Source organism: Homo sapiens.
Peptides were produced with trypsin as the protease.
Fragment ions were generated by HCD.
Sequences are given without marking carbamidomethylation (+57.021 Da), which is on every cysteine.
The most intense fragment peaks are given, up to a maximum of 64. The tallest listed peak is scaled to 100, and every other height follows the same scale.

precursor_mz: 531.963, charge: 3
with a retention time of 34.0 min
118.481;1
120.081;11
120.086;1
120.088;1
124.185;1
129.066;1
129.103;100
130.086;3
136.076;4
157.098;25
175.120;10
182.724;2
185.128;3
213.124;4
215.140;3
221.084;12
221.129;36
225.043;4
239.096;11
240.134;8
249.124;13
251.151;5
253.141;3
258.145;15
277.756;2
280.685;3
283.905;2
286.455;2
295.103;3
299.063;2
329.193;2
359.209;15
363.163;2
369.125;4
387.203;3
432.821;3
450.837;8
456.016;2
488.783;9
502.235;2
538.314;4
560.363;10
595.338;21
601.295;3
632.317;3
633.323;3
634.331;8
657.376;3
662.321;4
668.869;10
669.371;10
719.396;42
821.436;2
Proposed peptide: GVTFNVTTVDTKRR
Certainty: high, 99%
Modifications: none
Molecular formula: C68H116N22O22
Matched intensity: 73%
Protein's organism: Homo sapiens
Neutral mass: 1592.867 Da
Order not shown by the fragments: G1-V2, T7-D10, T11-R13
Fragment assignments:
- y1, 175.120
- y4, 560.363
- y4++, 280.685
- y8++, 488.783
- y9++, 538.314
- y10++, 595.338
- y11++, 668.869
- y12++, 719.396
- b2, 157.098
- b3, 258.145
- y5-H2O, 657.376
- y5-H2O++, 329.193
- b3-H2O, 240.134
- b4-H2O, 387.203
- b5-NH3, 502.235
- b6-NH3, 601.295
- a2, 129.103
- int. TF-CO, 221.129
- int. TF, 249.124
- immonium F, 120.081
- y11++ M+1, 669.371